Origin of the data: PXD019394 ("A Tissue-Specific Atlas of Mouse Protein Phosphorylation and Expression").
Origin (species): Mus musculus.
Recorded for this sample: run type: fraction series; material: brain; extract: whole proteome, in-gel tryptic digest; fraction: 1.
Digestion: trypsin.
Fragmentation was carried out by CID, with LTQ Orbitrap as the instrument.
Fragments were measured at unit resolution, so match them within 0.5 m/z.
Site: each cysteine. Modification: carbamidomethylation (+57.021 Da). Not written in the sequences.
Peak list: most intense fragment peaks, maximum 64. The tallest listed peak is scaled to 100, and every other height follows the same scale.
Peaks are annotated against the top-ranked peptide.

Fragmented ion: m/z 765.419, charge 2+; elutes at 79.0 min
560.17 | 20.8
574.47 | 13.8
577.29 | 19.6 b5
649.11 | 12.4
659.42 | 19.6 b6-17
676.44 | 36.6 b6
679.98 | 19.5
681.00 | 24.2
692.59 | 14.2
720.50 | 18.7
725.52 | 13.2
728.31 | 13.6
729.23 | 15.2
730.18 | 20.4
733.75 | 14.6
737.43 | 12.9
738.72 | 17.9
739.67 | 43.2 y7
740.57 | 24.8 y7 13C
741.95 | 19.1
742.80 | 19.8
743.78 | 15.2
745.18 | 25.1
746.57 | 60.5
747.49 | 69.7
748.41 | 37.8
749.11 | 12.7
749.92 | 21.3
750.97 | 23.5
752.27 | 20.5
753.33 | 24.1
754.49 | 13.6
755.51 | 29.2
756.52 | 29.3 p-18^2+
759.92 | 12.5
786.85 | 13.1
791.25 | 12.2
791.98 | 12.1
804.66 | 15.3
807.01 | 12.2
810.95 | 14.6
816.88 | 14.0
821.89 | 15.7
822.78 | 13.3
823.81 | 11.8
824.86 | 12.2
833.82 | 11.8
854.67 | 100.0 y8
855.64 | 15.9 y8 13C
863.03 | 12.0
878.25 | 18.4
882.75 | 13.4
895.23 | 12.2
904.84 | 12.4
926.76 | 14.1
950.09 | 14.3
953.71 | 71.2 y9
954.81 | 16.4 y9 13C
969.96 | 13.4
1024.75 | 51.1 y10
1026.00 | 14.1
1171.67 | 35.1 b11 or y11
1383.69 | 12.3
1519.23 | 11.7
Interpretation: DNEFAVDPILGLVK, probability 0.90
Chemical formula: C70H112N16O22
Calculated monoisotopic mass: 1528.8137 Da
Intensity explained: 33%
Bonds covered: 4 of 13
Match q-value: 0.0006
Protein match: Protocadherin Fat 3 (Fat3, Q8BNA6)
Species: Mus musculus
Observed mass: 1528.823 Da